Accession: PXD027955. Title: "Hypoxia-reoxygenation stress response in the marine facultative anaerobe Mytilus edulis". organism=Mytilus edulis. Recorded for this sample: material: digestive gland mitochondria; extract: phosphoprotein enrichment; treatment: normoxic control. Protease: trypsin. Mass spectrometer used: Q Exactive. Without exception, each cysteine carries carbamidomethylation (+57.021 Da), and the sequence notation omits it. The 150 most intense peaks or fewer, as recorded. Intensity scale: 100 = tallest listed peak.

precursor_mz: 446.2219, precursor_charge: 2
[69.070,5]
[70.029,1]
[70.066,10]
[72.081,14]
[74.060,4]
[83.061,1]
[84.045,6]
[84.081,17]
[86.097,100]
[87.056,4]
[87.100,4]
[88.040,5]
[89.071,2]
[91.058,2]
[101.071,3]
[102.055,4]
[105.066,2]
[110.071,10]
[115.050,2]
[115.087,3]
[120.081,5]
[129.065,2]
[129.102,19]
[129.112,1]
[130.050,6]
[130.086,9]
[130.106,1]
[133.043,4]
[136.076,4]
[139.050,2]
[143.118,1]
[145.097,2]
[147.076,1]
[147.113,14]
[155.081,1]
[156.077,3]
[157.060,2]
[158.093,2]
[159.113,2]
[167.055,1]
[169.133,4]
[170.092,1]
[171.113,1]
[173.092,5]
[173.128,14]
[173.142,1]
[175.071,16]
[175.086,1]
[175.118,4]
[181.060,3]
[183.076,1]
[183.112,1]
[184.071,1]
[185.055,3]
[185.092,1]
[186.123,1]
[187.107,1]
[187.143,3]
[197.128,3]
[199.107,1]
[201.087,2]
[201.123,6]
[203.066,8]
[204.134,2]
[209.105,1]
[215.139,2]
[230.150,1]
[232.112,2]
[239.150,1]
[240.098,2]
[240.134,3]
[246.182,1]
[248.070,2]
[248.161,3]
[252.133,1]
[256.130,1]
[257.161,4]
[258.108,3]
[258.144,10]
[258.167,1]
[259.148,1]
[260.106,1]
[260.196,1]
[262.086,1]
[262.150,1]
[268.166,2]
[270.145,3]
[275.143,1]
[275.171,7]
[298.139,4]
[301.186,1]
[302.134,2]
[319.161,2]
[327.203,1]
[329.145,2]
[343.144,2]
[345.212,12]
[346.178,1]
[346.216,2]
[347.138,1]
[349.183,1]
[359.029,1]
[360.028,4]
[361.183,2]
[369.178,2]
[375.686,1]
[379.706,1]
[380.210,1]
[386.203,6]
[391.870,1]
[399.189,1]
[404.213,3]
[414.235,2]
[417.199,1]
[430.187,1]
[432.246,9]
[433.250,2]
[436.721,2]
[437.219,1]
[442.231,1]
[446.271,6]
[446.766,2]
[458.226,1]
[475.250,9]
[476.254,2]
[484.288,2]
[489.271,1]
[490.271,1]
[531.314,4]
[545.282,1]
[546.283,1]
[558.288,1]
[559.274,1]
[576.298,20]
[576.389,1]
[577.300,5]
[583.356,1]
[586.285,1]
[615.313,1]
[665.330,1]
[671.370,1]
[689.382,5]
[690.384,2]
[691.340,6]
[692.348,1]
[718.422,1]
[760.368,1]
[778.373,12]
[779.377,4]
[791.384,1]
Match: DSLTAEQK (confidence 90%)
Chemical formula: C36H62N10O16
Share of listed intensity explained: 60%
Bonds covered: 6 of 7
Protein match: TFAM (MEDL_12468, A0A8S3QLQ9)
Protein positions: 127-134
Taxon: Mytilus edulis
Order not fixed by the main ion series: D1-S2
Assigned peaks:
86.097: imm. L/I
576.298: y5
129.102: y1-H2O
84.081: imm. K-NH3
175.071: a2
147.113: y1
173.128: int SL-CO
258.144: y2-NH3
475.250: y4
130.086: y1-NH3
203.066: b2
275.171: y2
386.203: y3-H2O
201.123: int SL
84.045: imm. E-H2O
689.382: y6
173.092: int TA
88.040: a1
577.300: y5+i
298.139: b3-H2O
257.161: y2-H2O
87.100: imm. L/I+i
74.060: imm. T
102.055: imm. E
101.071: imm. Q
197.128: int LT-H2O
404.213: y3
187.143: int LT-CO
185.055: b2-H2O
258.108: int EQ
215.139: int LT
302.134: int TAE
476.254: y4+i
240.098: int EQ-H2O
690.384: y6+i
329.145: int AEQ
145.097: int TA-CO
201.087: int AE
155.081: int TA-H2O
558.288: y5-H2O
559.274: y5-NH3
183.112: int SL-H2O
379.706: y7-H2O(2+)
183.076: int AE-H2O
399.189: b4-H2O
417.199: b4
259.148: y2-NH3+i
458.226: y4-NH3
671.370: y6-H2O
258.167: y2-H2O+i
380.210: y7-H2O(2+)+i